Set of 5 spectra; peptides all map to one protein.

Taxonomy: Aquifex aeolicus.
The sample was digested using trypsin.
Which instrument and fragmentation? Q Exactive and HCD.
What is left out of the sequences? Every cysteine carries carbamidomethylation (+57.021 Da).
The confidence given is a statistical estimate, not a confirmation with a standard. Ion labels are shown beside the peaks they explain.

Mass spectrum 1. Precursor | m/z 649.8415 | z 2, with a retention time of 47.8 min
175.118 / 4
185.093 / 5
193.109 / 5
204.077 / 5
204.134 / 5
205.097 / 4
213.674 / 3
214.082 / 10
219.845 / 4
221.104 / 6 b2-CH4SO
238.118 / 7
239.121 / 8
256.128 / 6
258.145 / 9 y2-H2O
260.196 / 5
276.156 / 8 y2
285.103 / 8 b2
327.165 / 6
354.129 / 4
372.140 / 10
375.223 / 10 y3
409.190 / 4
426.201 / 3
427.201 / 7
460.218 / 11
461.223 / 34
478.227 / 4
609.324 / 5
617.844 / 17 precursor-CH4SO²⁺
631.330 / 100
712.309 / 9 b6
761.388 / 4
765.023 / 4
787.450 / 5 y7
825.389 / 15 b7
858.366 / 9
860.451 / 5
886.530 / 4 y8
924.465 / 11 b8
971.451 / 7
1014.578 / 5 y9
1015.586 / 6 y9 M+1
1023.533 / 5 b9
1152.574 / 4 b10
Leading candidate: HM(+15.99)QVAEIVVEK [0.99]

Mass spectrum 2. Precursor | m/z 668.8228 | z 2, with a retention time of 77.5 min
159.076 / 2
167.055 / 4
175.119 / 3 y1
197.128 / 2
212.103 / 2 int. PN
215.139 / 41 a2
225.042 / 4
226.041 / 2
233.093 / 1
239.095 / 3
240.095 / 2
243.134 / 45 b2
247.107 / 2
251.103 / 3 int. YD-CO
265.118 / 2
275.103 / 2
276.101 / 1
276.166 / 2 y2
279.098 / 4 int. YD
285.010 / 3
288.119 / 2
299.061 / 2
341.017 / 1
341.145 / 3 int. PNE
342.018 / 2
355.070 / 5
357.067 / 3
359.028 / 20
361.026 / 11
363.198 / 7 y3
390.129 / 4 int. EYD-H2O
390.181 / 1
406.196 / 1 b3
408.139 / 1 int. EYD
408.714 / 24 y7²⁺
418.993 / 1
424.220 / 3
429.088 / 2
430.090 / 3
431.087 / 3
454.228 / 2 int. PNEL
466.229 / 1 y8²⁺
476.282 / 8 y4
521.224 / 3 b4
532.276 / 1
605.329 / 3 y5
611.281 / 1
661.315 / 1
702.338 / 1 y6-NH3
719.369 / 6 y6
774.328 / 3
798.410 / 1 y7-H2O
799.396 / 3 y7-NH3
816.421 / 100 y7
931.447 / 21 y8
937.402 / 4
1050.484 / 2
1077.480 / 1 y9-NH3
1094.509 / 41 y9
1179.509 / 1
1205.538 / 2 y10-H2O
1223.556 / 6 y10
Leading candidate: LEYDPNELSTR [0.99]

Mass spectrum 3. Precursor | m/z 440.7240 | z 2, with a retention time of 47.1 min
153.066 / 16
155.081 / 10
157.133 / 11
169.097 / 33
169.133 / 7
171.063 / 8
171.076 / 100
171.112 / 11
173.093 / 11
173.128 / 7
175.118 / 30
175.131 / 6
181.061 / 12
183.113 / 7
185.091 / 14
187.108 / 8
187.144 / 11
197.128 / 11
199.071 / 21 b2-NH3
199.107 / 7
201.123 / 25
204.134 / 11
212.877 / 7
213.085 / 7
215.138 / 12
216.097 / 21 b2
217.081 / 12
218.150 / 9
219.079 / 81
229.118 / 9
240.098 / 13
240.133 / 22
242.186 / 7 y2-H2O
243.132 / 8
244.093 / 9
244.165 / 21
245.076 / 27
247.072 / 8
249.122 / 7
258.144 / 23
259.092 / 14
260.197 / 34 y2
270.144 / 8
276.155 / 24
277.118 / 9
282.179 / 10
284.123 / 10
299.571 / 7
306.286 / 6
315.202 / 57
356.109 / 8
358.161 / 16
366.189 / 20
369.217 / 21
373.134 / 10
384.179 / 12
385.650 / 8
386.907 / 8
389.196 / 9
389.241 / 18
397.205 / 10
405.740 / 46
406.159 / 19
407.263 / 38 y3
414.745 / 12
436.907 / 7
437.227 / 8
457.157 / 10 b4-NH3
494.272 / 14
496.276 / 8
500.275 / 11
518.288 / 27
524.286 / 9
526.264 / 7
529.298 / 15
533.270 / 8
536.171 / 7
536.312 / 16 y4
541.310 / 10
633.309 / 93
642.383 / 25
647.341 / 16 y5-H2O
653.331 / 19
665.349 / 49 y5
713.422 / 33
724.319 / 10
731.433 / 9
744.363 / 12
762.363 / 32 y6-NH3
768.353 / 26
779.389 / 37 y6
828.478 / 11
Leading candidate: TNEEFLK [0.99]

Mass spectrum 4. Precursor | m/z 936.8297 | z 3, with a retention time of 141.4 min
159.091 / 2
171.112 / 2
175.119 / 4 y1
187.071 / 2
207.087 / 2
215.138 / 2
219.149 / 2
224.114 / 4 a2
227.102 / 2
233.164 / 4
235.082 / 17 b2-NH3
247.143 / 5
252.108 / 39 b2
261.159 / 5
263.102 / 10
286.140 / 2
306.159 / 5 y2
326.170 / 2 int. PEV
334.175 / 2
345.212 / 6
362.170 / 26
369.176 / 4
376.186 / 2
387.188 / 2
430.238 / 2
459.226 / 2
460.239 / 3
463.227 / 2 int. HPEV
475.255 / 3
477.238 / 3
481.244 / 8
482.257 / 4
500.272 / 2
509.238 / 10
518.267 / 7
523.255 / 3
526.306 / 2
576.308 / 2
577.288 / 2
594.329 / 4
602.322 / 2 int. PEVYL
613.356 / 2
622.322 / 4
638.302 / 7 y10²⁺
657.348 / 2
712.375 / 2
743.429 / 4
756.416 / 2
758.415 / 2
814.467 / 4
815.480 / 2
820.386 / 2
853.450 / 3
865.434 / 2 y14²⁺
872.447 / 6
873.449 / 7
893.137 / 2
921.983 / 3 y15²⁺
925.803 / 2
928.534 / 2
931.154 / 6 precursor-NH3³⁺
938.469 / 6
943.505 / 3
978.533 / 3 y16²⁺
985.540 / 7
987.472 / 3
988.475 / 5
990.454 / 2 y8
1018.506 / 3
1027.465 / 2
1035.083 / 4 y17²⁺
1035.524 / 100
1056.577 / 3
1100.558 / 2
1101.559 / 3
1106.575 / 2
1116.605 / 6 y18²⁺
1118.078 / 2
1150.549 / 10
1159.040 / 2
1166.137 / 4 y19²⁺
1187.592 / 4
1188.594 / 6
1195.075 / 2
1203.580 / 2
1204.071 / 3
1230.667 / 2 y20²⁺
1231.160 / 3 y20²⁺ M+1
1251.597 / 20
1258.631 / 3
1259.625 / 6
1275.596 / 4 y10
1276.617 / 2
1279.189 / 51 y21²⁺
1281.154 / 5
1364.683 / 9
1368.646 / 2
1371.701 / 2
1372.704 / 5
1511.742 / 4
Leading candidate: NHPEVYLIILLIDERPEEVTEMR [0.90]
Apparently also in the isolation window: FDVFITDPPETFAAFR [z=2] - b2 263.102, b3 362.170, b4 509.238, b5 622.322, y6 712.375, y8 938.469, y9 1035.524, y10 1150.549, y11 1251.597, y12 1364.683

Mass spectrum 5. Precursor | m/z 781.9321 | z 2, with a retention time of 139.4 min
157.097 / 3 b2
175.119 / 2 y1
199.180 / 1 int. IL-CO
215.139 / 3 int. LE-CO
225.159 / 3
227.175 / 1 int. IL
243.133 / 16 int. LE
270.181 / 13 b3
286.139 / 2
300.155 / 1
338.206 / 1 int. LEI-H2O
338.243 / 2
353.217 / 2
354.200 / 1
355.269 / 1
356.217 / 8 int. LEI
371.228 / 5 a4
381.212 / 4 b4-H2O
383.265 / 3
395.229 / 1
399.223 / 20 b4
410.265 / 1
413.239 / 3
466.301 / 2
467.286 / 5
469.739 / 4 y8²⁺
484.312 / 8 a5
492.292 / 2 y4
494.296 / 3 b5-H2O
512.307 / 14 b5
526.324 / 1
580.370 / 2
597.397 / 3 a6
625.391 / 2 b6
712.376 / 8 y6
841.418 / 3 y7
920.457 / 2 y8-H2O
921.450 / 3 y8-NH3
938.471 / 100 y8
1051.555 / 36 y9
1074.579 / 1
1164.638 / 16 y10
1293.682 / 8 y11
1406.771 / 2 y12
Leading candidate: GVLEILPEGYGFLR [0.99]

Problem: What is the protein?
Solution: Transcription termination factor Rho (rho, O67031).

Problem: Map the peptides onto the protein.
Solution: GVLEILPEGYGFLR (70-83), LEYDPNELSTR (166-176), NHPEVYLIILLIDERPEEVTEMR (214-236), HMQVAEIVVEK (257-267), TNEEFLK (426-432).

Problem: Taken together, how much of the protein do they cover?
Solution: Residue count: 66 covered of 436 total (15%).